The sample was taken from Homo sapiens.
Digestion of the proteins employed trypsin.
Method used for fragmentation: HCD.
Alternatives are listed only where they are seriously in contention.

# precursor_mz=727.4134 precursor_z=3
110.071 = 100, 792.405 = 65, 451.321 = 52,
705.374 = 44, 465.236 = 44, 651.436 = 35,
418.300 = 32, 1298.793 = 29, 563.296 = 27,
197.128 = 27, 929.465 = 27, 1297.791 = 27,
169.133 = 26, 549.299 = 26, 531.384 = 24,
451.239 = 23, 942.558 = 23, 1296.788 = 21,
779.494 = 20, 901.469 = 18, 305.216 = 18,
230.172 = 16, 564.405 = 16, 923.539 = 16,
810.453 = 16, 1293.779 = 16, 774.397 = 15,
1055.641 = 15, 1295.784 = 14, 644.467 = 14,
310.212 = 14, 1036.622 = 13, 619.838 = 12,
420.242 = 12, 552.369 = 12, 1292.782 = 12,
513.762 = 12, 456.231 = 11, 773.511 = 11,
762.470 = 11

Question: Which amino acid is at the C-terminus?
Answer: K, that is, lysine.

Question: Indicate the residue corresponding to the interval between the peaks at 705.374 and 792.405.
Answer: Observed 87.031, residue mass 87.032, matched to serine (S).

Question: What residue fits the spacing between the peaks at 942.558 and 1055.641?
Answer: Here the gap is 113.083, a match for leucine or isoleucine (L/I) with its residue mass of 113.084.

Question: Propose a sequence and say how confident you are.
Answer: [TMTpro]-DLGDSHPVLYQSLK[TMTpro]
Est. probability: 99%

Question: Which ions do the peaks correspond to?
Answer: 451.321 is y1 +K[TMTpro] | 564.405 is y2 +L | 651.436 is y3 +S | 779.494 is y4 +Q | 942.558 is y5 +Y | 1055.641 is y6 +L | 420.242 is b1 +[TMTpro]-D | 705.374 is b4 +LGD | 792.405 is b5 +S | 929.465 is b6 +H | 465.236 is b6 2+ | 513.762 is b7 2+ +P | 563.296 is b8 2+ +V | 619.838 is b9 2+ +L | 762.470 is y4-NH3 | 774.397 is b5-H2O | 456.231 is b6-H2O 2+ | 901.469 is a6 | 169.133 is int PV-CO | 197.128 is int PV | 310.212 is int PVL | 110.071 is immonium H | 305.216 is tag ion

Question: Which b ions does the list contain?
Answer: b1, b4, b5, b6, b7, b8 and b9.

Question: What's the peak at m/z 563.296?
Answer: mz=563.296; ion=b8 2+; description=the first 8 residues (DLGDSHPV), charge 2+

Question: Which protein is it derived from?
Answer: Ubiquitin-protein ligase E3A (UBE3A, Q05086), residues 650 to 663.

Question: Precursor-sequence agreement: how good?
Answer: Error in ppm: +2.3 (calculated m/z 727.4117).